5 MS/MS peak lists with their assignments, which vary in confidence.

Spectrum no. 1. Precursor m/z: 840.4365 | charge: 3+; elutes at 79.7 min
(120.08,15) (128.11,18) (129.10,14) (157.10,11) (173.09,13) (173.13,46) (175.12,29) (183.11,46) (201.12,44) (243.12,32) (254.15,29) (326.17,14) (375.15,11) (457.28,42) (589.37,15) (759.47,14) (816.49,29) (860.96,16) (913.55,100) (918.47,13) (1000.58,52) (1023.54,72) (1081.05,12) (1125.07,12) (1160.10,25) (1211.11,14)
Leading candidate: VTASDPLDALGSEGALSPGGLTSLLR with a sodium ion in place of a proton (+21.982 Da); the site is not settled
ID confidence: toss-up, 40%
Other contenders: something else (toss-up, 60%)
Measured neutral mass: 2518.288 Da
Interpreted peaks:
int(TA): 173.09
a2: 173.13
y1: 175.12
b2-H2O: 183.11
b2: 201.12
b3-H2O: 254.15
int(DPL): 326.17
int(TASD): 375.15
y9(2+): 457.28
y5: 589.37
y7: 759.47
y8: 816.49
y18(2+): 860.96
y9: 913.55
y19(2+): 918.47
y10: 1000.58
y21(2+): 1023.54
y22(2+): 1081.05
y24(2+): 1160.10

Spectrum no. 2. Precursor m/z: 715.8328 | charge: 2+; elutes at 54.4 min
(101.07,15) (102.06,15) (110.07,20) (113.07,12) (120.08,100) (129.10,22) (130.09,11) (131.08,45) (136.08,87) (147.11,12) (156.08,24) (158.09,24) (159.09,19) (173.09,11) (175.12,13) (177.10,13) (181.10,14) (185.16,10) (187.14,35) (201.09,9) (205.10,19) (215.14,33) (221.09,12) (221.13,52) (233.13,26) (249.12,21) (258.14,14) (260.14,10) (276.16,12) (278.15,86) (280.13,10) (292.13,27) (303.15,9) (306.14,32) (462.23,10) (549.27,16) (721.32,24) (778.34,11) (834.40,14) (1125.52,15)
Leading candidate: (+57.02)-TFYQIGDSWEK
ID confidence: likely, 70%
Other contenders: something else (long shot, 30%)
Measured neutral mass: 1429.651 Da
Interpreted peaks:
immonium Q: 101.07
immonium E: 102.06
immonium F: 120.08
y1-H2O: 129.10
y1-NH3: 130.09
a1: 131.08
immonium Y: 136.08
y1: 147.11
immonium W: 159.09
y2-H2O: 258.14
y2: 276.16
a2: 278.15
int(YQ): 292.13
b2: 306.14
y3: 462.23
y4: 549.27
y6: 721.32
y7: 834.40
y9: 1125.52

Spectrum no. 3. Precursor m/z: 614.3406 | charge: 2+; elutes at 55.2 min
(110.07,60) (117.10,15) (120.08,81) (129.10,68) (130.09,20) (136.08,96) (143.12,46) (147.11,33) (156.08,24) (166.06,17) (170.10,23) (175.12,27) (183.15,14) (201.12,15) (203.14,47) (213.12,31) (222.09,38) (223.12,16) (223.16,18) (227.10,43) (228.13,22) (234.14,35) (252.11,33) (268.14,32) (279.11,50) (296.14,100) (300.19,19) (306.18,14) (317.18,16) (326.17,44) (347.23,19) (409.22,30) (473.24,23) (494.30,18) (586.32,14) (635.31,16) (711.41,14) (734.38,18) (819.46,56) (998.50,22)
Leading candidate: TH(+57.02)IPEVFLSK
ID confidence: toss-up, 50%
Other contenders: (+57.02)-THIPEVFLSK (long shot, 20%); something else (long shot, 30%)
Measured neutral mass: 1226.667 Da
Interpreted peaks for the leading candidate:
immonium H: 110.07
immonium F: 120.08
y1-H2O: 129.10
y1-NH3: 130.09
y1: 147.11
y2: 234.14
a2: 268.14
b2: 296.14
int(PEV): 326.17
y3: 347.23
b3: 409.22
int(PEVF): 473.24
y4: 494.30
int(PEVFL): 586.32
b5: 635.31
b6: 734.38
y7: 819.46

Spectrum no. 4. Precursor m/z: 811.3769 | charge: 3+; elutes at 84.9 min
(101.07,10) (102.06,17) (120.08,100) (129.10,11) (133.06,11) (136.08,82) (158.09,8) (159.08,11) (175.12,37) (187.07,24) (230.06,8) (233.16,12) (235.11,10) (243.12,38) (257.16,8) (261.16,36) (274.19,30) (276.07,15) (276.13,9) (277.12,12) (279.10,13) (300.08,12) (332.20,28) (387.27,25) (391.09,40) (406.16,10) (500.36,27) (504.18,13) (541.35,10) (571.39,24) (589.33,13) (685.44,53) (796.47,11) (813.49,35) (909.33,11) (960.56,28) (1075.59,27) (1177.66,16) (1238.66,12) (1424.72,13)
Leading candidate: N(+0.98)C(+57.02)DLFEEVGEYDFQNALIVR
ID confidence: near certain, 99%
Calculated mass: 2431.1002 Da
Protein match: Albumin (ALB, P35747)
Protein positions: 414-433
Measured neutral mass: 2431.109 Da
Interpreted peaks:
immonium Q: 101.07
immonium E: 102.06
immonium F: 120.08
immonium Y: 136.08
y1-NH3: 158.09
int(GE-CO): 159.08
y1: 175.12
int(GE): 187.07
int(LF-CO): 233.16
y2-NH3: 257.16
int(LF): 261.16
y2: 274.19
b2: 276.07
int(FQ): 276.13
int(FE): 277.12
int(YD): 279.10
y3: 387.27
b3: 391.09
int(FEE): 406.16
y4: 500.36
b4: 504.18
y5: 571.39
y6: 685.44
y7-NH3: 796.47
y7: 813.49
b7: 909.33
y8: 960.56
y9: 1075.59
y10: 1238.66
y12: 1424.72

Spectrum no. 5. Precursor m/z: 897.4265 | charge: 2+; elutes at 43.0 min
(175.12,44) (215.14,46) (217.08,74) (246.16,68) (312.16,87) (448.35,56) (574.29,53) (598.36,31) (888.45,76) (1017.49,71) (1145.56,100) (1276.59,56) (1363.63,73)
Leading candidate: DTLTSMQESQVAQQ(+0.98)AR
ID confidence: likely, 75%
Other contenders: DTLTSMQESQVAQ(+0.98)QAR (long shot, 25%)
Protein match: Apolipoprotein C-III (APOC3, P0DN28)
Protein positions: 43-58
Measured neutral mass: 1792.838 Da
Interpreted peaks for the leading candidate:
y1: 175.12
int(TL): 215.14
b2: 217.08
y2: 246.16
b3-H2O: 312.16
y5: 574.29
y8: 888.45
y9: 1017.49
y10: 1145.56
y11: 1276.59
y12: 1363.63

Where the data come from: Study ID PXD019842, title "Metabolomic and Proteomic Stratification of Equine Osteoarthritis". The biological material was derived from Equus caballus. Enzyme: trypsin. Tandem mass spectra were obtained on Q Exactive.